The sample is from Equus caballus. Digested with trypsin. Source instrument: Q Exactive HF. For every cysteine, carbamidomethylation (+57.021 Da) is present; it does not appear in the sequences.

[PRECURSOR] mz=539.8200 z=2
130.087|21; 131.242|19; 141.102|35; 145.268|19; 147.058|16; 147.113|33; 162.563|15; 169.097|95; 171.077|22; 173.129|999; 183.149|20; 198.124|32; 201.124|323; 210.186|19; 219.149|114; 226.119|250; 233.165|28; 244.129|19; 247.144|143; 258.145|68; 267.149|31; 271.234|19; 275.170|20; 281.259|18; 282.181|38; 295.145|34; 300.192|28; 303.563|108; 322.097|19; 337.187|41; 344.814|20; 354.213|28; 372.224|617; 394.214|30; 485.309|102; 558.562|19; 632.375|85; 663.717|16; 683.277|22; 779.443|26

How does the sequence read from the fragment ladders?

The 2+ precursor ion, m/z 539.8200, has neutral mass 1077.625 Da.

Start at 19.018 (water plus a proton) and follow the y series from the C-terminus:
y1 147.113: +128.095 = K
y2 275.170: +128.057 = Q
y3 372.224: +97.054 = P
y4 485.309: +113.085 = L/I
y5 632.375: +147.066 = F
y6 779.443: +147.068 = F
How far from the last y ion to MH+? 299.19 = residues not identified by this step

b ions in order from the N-terminus, measured from a proton (1.007):
b2 201.124: +200.117 = possibly L/I + S, or T + V (order not shown)
b3 300.192: +99.068 = V

Reading, N- to C-terminus: (200.117 Da)VFFLPQK (unresolved stretches are given as masses). Mass does not tell L from I, so L stands for either.

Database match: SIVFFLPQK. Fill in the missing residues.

SI accounts for the 200.117 gap (calc. 200.116).
Whole peptide: calculated 1077.622 Da, measured 1077.625.

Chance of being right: 99%
Matched peaks: 130.09 (y1-NH3); 147.11 (y1); 173.13 (a2); 198.12 (int PQ-CO); 201.12 (b2); 219.15 (int VF-CO); 226.12 (int PQ); 247.14 (int VF); 258.15 (y2-NH3); 267.15 (int FF-CO); 275.17 (y2); 282.18 (b3-H2O); 295.15 (int FF); 300.19 (b3); 354.21 (y3-H2O); 372.22 (y3); 394.21 (int VFF); 485.31 (y4); 632.38 (y5); 779.44 (y6)